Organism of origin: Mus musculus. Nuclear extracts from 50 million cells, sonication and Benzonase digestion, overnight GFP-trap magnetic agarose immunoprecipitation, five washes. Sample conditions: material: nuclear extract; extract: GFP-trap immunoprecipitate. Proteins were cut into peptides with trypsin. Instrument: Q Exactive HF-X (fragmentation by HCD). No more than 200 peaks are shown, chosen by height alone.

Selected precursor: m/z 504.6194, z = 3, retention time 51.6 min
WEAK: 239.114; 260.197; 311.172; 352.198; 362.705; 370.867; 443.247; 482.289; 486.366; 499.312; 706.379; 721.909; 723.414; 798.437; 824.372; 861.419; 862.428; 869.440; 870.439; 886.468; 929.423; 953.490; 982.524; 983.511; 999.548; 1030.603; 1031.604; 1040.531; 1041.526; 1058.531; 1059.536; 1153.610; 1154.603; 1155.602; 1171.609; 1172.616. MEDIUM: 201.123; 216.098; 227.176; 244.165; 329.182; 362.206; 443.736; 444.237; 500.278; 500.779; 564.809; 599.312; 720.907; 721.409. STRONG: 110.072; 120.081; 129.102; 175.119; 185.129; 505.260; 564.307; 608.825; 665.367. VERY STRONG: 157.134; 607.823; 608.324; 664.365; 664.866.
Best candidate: ALLSQLYHSPARR (confidence 99%)
Modified residues: none | Matched intensity: 84% | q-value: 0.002 | Precursor neutral mass: 1510.836 Da | Order not fixed by the main ion series: H8-S9, P10-R12
Ion assignments:
- y1+ +R, 175.119
- y4+ +PAR, 499.312
- y6++ +HS, 362.206
- y7+ +Y, 886.468
- y7++, 443.736
- y8+ +L, 999.548
- y8++, 500.278
- y9++ +Q, 564.307
- y10++ +S, 607.823
- y11++ +L, 664.365
- y11+++, 443.247
- y12++ +L, 720.907
- b2+ +AL, 185.129
- y6-NH3+, 706.379
- y7-NH3+, 869.440
- y8-NH3+, 982.524
- y10-NH3++, 599.312
- a2+, 157.134
- int. LS, 201.123
- int. SQ, 216.098
- int. LL, 227.176
- int. LSQ-H2O, 311.172
- int. LSQ, 329.182
- imm H, 110.072
- y6++ isotope, 362.705
- y7++ isotope, 444.237
- y8++ isotope, 500.779
- y9++ isotope, 564.809
- y10++ isotope, 608.324
- y10++ 2nd isotope, 608.825
- y11++ isotope, 664.866
- y11++ 2nd isotope, 665.367
- y12++ isotope, 721.409
- y12++ 2nd isotope, 721.909
- y7-NH3+ isotope, 870.439